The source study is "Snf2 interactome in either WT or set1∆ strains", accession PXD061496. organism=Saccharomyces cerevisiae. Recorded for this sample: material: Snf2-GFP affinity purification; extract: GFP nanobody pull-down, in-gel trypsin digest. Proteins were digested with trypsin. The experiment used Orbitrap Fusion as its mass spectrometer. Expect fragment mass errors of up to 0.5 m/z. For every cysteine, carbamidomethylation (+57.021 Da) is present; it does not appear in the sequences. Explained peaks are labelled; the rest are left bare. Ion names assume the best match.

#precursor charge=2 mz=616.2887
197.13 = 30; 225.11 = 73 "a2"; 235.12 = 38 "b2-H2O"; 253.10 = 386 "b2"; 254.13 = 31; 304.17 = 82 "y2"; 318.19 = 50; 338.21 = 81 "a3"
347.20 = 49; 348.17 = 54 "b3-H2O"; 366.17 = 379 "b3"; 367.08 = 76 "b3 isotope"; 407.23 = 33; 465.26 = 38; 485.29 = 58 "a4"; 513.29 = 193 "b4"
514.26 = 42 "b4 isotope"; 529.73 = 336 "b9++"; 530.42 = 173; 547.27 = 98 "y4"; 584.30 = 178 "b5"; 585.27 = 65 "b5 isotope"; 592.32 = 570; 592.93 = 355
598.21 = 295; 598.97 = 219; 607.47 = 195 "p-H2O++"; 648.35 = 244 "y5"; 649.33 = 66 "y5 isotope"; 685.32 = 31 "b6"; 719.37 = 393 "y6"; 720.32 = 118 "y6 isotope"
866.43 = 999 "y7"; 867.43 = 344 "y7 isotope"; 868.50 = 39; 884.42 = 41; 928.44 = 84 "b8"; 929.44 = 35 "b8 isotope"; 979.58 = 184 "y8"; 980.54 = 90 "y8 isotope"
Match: S[+27.9949]HIFATNEER
Estimated probability: 45%
Runners-up: [+27.9949]-SHIFATNEER (prob. 40%); another sequence or form (prob. 15%)
The site of the modification is ambiguous.
Measured neutral mass: 1230.563 Da